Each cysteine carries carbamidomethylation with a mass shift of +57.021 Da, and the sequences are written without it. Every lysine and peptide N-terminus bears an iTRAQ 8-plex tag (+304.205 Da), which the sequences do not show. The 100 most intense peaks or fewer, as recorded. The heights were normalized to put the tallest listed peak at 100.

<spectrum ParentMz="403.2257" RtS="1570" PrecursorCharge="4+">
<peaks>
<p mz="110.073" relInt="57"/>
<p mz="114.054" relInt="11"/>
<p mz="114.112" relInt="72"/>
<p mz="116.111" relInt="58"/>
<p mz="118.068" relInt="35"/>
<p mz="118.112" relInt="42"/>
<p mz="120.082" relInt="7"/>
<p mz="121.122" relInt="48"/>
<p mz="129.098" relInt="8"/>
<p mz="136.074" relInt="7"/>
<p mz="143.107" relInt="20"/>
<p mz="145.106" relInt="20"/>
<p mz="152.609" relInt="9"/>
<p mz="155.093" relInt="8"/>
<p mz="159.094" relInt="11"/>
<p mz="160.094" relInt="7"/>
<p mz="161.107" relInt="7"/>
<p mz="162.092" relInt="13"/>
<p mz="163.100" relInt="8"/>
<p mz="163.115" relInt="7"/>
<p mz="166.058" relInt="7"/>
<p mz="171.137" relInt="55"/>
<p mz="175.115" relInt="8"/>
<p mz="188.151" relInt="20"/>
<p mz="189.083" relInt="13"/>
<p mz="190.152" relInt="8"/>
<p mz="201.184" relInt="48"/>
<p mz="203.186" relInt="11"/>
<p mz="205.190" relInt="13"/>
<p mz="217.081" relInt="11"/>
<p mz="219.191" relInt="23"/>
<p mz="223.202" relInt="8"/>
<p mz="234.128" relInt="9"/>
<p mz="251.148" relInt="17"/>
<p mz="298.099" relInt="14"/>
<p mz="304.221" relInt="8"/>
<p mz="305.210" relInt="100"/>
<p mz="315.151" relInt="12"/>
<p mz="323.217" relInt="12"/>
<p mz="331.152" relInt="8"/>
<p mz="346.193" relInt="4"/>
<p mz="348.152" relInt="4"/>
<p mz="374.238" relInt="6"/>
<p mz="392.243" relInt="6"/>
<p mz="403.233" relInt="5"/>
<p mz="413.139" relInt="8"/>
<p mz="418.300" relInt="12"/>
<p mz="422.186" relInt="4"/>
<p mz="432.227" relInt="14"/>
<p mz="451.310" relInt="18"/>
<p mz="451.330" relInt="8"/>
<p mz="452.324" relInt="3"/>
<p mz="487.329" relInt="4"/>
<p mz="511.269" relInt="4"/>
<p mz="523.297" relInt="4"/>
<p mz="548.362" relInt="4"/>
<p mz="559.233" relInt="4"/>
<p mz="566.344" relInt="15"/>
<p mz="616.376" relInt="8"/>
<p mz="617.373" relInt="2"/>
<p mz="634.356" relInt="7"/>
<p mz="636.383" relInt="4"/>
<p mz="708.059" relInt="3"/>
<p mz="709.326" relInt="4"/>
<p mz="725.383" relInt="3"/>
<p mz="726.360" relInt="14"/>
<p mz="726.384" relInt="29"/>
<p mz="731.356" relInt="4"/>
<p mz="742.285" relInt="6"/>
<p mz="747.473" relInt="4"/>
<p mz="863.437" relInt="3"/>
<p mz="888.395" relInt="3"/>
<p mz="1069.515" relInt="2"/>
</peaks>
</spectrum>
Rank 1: LSELHCDK [99%]
Molecular formula: C55[13C]14H116N18[15N]2O21S | Bond coverage: 5 of 7 | Measured neutral mass: 1608.874 Da | Order not fixed by the main ion series: S2-L4
Peak annotations: 114.11 [reporter ion] | 116.11 [reporter ion] | 110.07 [immonium H] | 121.12 [reporter ion] | 118.11 [reporter ion] | 726.38 [y3] | 451.31 [y1] | 566.34 [y2] | 432.23 [y4++] | 418.30 [b1] | 616.38 [b3-H2O] | 487.33 [b2-H2O] | 747.47 [b4] | 863.44 [y4] | 617.37 [b3-H2O 13C]

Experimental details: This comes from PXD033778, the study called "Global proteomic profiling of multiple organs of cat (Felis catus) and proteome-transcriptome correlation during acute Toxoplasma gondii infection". This sample is of Felis catus origin. Conditions of this sample: time: 7 days post-infection. The enzyme used for digestion was trypsin. The peptides were measured on TripleTOF 5600.